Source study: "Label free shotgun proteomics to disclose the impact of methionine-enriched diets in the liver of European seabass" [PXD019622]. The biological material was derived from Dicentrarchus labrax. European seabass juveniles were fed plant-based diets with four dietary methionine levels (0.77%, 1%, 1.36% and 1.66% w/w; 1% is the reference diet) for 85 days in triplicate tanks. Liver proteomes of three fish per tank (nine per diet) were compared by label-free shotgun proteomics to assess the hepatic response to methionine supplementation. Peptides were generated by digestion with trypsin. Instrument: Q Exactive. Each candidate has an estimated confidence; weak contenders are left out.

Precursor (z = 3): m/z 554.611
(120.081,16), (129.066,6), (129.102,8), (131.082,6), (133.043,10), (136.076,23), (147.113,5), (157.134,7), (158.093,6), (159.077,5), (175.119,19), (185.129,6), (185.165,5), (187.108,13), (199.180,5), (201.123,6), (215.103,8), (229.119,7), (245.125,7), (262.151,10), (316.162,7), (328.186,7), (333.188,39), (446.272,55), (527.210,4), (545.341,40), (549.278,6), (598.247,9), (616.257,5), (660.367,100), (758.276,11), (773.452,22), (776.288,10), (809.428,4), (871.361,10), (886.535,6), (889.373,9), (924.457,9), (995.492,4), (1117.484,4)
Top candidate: GAGTEEAC[+57.0215]LIDVLASR
Estimated probability: 99%
Precursor neutral mass: 1660.811 Da
Identified fragments:
(120.081,16) unassigned, (129.066,6) b2, (129.102,8) unassigned, (131.082,6) internal GT-28, (133.043,10) Imm-C(cam), (136.076,23) unassigned, (147.113,5) unassigned, (157.134,7) internal LA-28, (158.093,6) a3, (159.077,5) internal GT, (175.119,19) y1, (185.129,6) internal LA, (185.165,5) unassigned, (187.108,13) internal DV-28, (199.180,5) unassigned, (201.123,6) internal ID-28, (215.103,8) internal DV, (229.119,7) internal ID, (245.125,7) y2-17, (262.151,10) y2, (316.162,7) y3-17, (328.186,7) internal IDV, (333.188,39) y3, (446.272,55) y4, (527.210,4) b6-18, (545.341,40) y5, (549.278,6) unassigned, (598.247,9) b7-18, (616.257,5) b7, (660.367,100) y6, (758.276,11) b8-18, (773.452,22) y7, (776.288,10) b8, (809.428,4) unassigned, (871.361,10) b9-18, (886.535,6) y8, (889.373,9) b9, (924.457,9) unassigned, (995.492,4) unassigned, (1117.484,4) b11